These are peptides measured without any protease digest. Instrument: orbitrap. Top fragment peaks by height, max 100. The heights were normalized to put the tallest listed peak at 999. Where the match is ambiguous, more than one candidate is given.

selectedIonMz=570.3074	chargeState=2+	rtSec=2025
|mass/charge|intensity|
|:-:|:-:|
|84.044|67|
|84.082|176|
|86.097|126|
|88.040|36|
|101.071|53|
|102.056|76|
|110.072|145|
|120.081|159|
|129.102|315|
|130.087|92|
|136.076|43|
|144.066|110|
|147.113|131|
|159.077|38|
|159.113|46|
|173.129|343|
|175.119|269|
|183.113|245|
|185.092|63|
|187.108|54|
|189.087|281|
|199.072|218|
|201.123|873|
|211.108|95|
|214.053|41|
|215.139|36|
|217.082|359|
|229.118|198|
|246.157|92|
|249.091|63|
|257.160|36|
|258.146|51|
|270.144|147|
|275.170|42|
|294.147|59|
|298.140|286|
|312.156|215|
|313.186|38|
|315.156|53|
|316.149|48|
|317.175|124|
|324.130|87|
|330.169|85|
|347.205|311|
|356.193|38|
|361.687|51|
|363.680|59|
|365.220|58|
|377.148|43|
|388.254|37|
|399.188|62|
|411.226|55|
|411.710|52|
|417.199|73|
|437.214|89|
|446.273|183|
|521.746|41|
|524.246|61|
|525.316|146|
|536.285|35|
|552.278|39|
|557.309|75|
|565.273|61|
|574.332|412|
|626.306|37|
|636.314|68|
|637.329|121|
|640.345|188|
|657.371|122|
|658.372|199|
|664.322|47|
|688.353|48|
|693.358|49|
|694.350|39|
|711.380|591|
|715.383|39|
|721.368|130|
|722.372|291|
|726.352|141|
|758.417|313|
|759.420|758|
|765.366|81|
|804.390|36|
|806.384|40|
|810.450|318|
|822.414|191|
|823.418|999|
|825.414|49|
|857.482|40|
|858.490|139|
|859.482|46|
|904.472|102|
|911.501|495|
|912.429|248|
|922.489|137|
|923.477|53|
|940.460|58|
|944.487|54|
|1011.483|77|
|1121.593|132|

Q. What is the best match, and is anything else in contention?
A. EVTVADHIQK
Conf.: near certain, 99%

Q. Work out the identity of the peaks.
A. {"84.044": "imm. E-H2O", "84.082": "imm. K-NH3", "86.097": "imm. L/I", "88.040": "imm. D", "101.071": "imm. Q", "102.056": "a1", "110.072": "imm. H", "129.102": "y1-H2O", "130.087": "y1-NH3", "147.113": "y1", "201.123": "a2", "211.108": "b2-H2O", "229.118": "b2", "257.160": "y2-H2O", "258.146": "y2-NH3", "275.170": "y2", "312.156": "b3-H2O", "324.130": "ADH internal", "330.169": "b3", "356.193": "y6 2+", "388.254": "y3", "411.226": "b4-H2O", "437.214": "ADHI internal", "525.316": "y4", "640.345": "y5", "693.358": "y6-H2O", "694.350": "y6-NH3", "711.380": "y6", "810.450": "y7", "911.501": "y8"}
Another precursor seems to contribute: DTVTM[Oxidation]QVTAR/2 at m/z 569.28, with y1 175.119, b2 217.082, y2 246.157, b3 316.149, y3 347.205, b4 417.199, y4 446.273, y5 574.332, y6 721.368, y7 822.414